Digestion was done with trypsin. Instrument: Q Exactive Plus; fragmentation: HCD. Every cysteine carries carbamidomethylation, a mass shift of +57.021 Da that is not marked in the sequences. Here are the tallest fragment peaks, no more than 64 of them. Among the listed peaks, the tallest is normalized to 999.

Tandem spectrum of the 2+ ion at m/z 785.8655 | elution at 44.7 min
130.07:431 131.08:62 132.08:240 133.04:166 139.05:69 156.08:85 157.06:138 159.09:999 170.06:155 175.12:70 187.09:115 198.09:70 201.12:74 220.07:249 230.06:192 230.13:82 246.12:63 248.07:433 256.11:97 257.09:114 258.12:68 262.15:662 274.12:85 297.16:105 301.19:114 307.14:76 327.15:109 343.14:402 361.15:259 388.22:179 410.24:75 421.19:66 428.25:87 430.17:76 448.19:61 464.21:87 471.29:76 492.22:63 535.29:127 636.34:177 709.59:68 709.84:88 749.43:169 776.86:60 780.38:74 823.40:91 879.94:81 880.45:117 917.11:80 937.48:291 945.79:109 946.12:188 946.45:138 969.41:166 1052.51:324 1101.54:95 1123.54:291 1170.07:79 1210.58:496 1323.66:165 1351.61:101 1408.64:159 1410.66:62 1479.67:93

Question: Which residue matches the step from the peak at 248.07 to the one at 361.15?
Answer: The gap amounts to 113.08; the matching residue is leucine or isoleucine (L/I) at residue mass 113.08.

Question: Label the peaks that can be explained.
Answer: 1210.58 -> y12 | 248.07 -> b2 | 343.14 -> b3-H2O | 1052.51 -> y10 | 937.48 -> y9 | 1123.54 -> y11 | 361.15 -> b3 | 220.07 -> a2 | 230.06 -> b2-H2O | 388.22 -> y4 | 636.34 -> y6 | 133.04 -> a1 | 1323.66 -> y13 | 535.29 -> y5 | 301.19 -> y3 | 430.17 -> b4-H2O | 201.12 -> int. SL | 448.19 -> b4 | 776.86 -> prec-H2O^2+

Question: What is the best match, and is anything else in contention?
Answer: CSLSADGMLTFSGPK - confident, 99%